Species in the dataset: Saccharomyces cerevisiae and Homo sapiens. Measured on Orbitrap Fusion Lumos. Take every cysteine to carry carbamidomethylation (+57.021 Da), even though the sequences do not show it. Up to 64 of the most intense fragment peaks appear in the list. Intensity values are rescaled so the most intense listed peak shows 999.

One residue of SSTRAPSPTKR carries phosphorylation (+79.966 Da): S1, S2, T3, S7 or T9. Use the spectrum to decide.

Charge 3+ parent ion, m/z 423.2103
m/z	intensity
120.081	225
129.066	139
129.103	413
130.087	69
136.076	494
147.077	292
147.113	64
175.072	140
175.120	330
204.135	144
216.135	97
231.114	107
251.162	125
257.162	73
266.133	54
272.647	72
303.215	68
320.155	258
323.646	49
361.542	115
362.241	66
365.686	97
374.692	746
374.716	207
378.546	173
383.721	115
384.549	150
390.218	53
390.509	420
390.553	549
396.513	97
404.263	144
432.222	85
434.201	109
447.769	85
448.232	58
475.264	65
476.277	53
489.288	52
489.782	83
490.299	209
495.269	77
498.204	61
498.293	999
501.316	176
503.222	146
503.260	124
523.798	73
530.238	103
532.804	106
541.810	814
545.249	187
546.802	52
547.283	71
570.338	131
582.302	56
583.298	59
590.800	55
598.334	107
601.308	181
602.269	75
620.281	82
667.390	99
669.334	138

Modification at S7 explains y4²⁺ at 251.162, y3 at 404.263 and y4 at 501.316; modification at T9 does not. b4 at 432.222 and b5 at 503.260 can be matched with the modification on S7, but not with it on T3. Ion evidence (b2 at 175.072, b4 at 432.222 and b5 at 503.260) fits S7, not S2. It is on S7, making the peptide SSTRAPS[+79.9663]PTKR.

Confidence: confident
Peak annotations:
- y1, 175.120
- y2, 303.215
- y3, 404.263
- y4, 501.316
- y4²⁺, 251.162
- y9²⁺, 547.283
- y10²⁺, 590.800
- b2, 175.072
- b4, 432.222
- b5, 503.260
- y5-H3PO4, 570.338
- y6-H3PO4, 667.390
- y8-H3PO4²⁺, 447.769
- y9-H3PO4²⁺, 498.293
- y10-H3PO4²⁺, 541.810
- b6-H2O, 582.302
- b7-H3PO4, 669.334
- a2, 147.077
- a5, 475.264
- p-H3PO4³⁺, 390.553